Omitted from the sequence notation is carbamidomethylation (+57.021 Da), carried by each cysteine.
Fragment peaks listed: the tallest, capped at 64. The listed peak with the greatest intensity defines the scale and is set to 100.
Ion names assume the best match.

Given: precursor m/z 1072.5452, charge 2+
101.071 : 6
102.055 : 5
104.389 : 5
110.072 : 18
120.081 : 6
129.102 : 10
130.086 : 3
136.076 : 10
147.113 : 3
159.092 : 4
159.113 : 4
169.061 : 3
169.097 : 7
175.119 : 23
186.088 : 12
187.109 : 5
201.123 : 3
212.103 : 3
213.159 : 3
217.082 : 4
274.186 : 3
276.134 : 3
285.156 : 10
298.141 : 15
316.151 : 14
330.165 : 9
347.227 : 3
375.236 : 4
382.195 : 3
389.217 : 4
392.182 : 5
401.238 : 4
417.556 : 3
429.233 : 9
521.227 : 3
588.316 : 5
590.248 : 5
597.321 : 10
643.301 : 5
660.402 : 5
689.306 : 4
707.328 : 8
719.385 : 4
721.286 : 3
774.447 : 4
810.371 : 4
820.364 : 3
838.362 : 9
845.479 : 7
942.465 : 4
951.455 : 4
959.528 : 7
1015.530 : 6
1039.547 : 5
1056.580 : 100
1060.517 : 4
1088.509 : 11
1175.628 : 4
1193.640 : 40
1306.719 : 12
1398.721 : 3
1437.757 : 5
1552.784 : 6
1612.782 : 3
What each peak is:
175.12	y1
274.19	y2
375.24	y3
660.40	y6
774.45	y7
845.48	y8
959.53	y9
1056.58	y10
1193.64	y11
597.32	y11 2+
1306.72	y12
1437.76	y13
719.39	y13 2+
1552.78	y14
187.11	b2
316.15	b3
429.23	b4
707.33	b6
838.36	b7
951.46	b8
1088.51	b9
1039.55	y10-NH3
1175.63	y11-H2O
588.32	y11-H2O 2+
169.10	b2-H2O
298.14	b3-H2O
689.31	b6-H2O
820.36	b7-H2O
159.11	a2
401.24	a4
810.37	a7
1060.52	a9
186.09	internal NA
201.12	internal TV
212.10	internal PN
217.08	internal SE
330.17	internal SEL
392.18	internal LYD
521.23	internal ELYD
102.06	imm(E)
110.07	imm(H)
136.08	imm(Y)
Possible identities:
1) VSELYDMIHPNANATLTVR: 99%
Mods: none
Formula: C93H150N26O30S
Calculated monoisotopic mass: 2143.0732 Da
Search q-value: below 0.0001
Residues whose order the peaks leave open: V1-S2, A14-L16

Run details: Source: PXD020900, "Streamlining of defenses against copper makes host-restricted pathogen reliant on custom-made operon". The sample derives from Bordetella bronchiseptica. The digestion used trypsin. Tandem mass spectra were obtained on Q Exactive.